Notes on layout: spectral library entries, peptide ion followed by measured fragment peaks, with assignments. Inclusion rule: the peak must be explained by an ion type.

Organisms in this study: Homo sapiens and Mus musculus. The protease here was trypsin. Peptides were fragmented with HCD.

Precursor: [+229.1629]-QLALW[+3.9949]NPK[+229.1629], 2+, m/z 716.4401
230.170 95 tag ion
330.236 16 a1
358.229 54 b1
376.277 28 y1
443.318 10 a2
471.315 41 b2
473.330 100 y2
542.352 42 b3
587.379 14 y3
655.438 26 b4
707.934 9 precursor-NH3^2
760.418 14 y4-NH3
777.442 10 y4
845.513 21 b5
890.536 13 y5
931.565 9 a6
959.555 29 b6
961.573 11 y6
1074.664 13 y7
Est. probability: 90%

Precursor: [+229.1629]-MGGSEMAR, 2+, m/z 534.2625
112.086 8 Imm-R-NH3
158.092 21 y1-NH3
175.118 93 y1
203.084 6 internal MA
229.129 19 y2-NH3
230.169 96 tag ion
246.155 6 y2
333.215 15 a1
360.169 6 y3-NH3
361.210 16 b1
377.196 27 y3
475.252 8 b3
562.286 17 b4
663.332 22 a5
691.327 100 b5
707.312 35 y7
794.372 13 a6
822.366 41 b6
865.404 9 a7
893.397 21 b7
Est. probability: 99%